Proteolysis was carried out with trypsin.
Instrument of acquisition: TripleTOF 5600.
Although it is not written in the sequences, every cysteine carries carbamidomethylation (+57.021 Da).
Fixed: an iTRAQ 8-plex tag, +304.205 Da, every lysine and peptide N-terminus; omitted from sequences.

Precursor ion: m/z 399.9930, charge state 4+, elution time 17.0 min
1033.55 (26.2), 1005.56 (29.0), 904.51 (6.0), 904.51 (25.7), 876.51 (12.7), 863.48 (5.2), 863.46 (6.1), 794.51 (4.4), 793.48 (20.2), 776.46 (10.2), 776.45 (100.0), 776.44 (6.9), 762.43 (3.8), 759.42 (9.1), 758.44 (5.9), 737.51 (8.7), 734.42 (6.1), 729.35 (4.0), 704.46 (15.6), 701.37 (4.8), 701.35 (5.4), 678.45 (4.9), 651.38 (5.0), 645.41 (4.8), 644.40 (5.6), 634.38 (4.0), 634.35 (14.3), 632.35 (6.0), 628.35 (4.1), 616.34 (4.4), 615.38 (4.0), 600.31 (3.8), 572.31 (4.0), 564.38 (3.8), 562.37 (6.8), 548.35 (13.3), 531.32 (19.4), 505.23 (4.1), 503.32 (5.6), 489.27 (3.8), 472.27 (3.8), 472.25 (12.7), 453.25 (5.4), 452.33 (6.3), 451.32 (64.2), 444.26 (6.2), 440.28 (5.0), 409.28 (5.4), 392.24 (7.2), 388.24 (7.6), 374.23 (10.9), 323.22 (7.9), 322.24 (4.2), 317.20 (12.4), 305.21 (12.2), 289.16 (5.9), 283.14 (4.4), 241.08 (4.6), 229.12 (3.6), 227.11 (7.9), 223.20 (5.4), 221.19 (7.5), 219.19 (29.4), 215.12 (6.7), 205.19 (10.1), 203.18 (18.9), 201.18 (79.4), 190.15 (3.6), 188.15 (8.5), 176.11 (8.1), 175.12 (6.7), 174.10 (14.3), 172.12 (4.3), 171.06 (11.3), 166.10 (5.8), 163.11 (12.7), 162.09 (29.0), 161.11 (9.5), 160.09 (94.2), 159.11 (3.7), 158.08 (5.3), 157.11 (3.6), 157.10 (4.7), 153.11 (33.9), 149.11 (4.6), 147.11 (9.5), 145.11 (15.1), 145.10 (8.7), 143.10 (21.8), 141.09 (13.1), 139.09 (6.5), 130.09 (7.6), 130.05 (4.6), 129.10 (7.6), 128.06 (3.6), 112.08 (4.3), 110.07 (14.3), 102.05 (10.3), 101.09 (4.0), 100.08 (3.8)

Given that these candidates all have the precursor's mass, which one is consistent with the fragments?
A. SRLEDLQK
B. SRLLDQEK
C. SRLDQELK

Result: C, SRLDQELK.

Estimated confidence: confident
Annotated peaks: 776.45 b4, 451.32 y1, 1005.56 a6, 1033.55 b6, 531.32 b2-NH3, 548.35 b2, 876.51 a5, 305.21 tag ion, 102.05 E immonium, 759.42 b4-NH3, 392.24 b1, 904.51 b5, 758.44 b4-H2O, 644.40 b3-NH3